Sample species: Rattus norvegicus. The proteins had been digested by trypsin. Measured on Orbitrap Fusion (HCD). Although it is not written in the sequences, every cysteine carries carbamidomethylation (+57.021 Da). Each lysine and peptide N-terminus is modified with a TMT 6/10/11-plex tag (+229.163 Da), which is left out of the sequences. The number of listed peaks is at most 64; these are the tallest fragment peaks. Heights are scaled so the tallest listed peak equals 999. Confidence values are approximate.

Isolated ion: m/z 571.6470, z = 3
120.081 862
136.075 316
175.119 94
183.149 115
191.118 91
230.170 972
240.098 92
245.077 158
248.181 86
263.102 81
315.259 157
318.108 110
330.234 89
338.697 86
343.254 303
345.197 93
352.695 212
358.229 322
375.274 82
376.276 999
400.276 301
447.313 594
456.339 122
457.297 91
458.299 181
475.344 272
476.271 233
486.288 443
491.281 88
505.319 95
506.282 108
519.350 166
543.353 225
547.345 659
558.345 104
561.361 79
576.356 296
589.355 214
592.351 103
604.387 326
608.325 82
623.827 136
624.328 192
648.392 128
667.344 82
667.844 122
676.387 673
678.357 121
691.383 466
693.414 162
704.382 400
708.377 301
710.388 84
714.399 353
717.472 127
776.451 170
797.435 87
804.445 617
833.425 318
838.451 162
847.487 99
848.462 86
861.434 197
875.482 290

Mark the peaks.
376.276 → y1
230.170 → cleaved tag
120.081 → imm F
676.387 → b4
547.345 → b3
804.445 → b5
447.313 → y2
691.383 → y4
343.254 → b1
400.276 → b2
576.356 → y3
875.482 → b6
776.451 → a5
519.350 → a3
838.451 → y5
245.077 → internal DE
315.259 → a1
648.392 → a4
558.345 → y3-H2O
847.487 → a6
263.102 → internal FD

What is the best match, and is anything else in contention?
LGFEQAFDEAK (99%)

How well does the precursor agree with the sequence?
The calculated m/z equals 571.6468; accordingly, the error equals +0.3 ppm.

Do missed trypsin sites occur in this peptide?
None.